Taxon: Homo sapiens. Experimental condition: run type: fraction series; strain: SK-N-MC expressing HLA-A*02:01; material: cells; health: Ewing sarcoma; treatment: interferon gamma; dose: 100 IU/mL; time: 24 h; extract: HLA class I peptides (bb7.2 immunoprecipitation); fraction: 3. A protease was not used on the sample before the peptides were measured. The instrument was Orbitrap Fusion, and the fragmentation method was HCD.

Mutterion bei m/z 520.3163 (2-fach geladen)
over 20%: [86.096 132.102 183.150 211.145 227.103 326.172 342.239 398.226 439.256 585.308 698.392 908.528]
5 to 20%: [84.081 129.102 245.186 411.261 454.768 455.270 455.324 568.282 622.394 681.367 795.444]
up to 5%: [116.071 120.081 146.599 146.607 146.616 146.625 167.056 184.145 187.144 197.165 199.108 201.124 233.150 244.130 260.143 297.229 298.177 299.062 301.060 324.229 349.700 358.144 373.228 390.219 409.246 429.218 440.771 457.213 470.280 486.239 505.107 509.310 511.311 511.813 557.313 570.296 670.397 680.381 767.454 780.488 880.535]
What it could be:
1) KMPEVIPIL	very high, 99%
PTMs: none
Elemental formula: C49H86N10O12S
Theoretical neutral mass: 1038.6147 Da
Precursor error: +3.2 ppm
Explained intensity: 87%
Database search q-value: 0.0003
Protein match: Synaptosomal-associated protein 47 (SNAP47, Q5SQN1)
Position in protein: 331-339
Species: Homo sapiens
Order not shown by the fragments: K1-M2, P3-E4
Peak assignments:
y1 132.102
y2 245.186
y3 342.239
y4 455.324
y7 780.488
b2 260.143
b4 486.239
b5 585.308
b6 698.392
b6++ 349.700
b7 795.444
b7++ 398.226
b8 908.528
b8++ 454.768
y3-H2O 324.229
b5-NH3 568.282
b6-H2O 680.381
b6-NH3 681.367
a5 557.313
a6 670.397
a7 767.454
a8 880.535
precursor-H2O++ 511.311
internal IP-CO 183.150
internal PE-CO 199.108
internal IP 211.145
internal PE 227.103
internal PEV 326.172
internal MPE 358.144
internal PEVI 439.256
internal MPEV 457.213
imm K-NH3 84.081
imm L/I 86.096
b8++ 13C 455.270
precursor-H2O++ 13C 511.813